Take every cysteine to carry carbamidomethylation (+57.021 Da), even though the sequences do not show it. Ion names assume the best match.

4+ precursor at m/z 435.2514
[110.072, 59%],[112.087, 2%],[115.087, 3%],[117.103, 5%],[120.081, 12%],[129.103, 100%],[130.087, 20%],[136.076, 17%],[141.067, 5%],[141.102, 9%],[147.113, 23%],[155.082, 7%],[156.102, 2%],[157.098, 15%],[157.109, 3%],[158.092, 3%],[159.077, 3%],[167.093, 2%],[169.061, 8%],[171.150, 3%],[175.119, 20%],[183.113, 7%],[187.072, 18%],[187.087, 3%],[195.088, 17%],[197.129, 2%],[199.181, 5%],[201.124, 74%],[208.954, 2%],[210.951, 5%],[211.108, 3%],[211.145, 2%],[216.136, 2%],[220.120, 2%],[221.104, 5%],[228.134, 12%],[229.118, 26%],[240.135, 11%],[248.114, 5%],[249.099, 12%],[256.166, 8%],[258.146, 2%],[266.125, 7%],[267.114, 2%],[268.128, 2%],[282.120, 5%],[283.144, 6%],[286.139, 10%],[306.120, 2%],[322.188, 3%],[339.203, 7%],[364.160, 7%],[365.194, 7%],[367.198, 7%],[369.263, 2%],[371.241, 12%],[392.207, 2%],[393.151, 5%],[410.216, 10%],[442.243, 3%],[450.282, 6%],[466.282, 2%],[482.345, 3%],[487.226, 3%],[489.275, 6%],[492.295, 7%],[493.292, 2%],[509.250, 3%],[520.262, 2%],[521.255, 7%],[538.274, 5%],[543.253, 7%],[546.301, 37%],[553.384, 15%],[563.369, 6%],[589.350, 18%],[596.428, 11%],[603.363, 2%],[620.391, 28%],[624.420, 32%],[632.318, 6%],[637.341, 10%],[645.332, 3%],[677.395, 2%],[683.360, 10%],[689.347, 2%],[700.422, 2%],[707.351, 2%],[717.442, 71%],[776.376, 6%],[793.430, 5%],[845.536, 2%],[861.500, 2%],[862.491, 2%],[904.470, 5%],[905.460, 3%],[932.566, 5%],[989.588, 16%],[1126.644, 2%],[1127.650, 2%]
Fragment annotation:
m/z 147.113: y1
m/z 450.282: y3
m/z 563.369: y4
m/z 620.391: y5
m/z 717.442: y6
m/z 845.536: y7
m/z 932.566: y8
m/z 989.588: y9
m/z 1126.644: y10
m/z 677.395: y12^2
m/z 229.118: b2
m/z 286.139: b3
m/z 129.103: y1-H2O
m/z 130.087: y1-NH3
m/z 603.363: y5-NH3
m/z 700.422: y6-NH3
m/z 211.108: b2-H2O
m/z 268.128: b3-H2O
m/z 367.198: b4-H2O
m/z 201.124: a2
m/z 258.146: a3
m/z 256.166: internal GVV
m/z 282.120: internal HGS
m/z 365.194: internal VQH
m/z 410.216: internal HGSK
m/z 110.072: H immonium
m/z 112.087: R-NH3 immonium
m/z 120.081: F immonium
m/z 1127.650: y10 13C
Plausible peptides:
1. VEGVVQHGSKPGLFRK (prob. 0.99)
Modified residues: none
Molecular formula: C78H128N24O21
Mass error: +4.5 ppm
Explained intensity: 51%
From protein: Integrator complex subunit 7 (INTS7, Q9NVH2)
Precursor neutral mass: 1736.976 Da
Order not shown by the fragments: V1-E2, V5-Q6, F14-R15

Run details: Organism(s): Homo sapiens. Sample details: strain: HEK293T; material: cells; method: Q Exactive, data-dependent MS/MS. Proteins were subjected to digestion with trypsin. The experiment used HCD for fragmentation.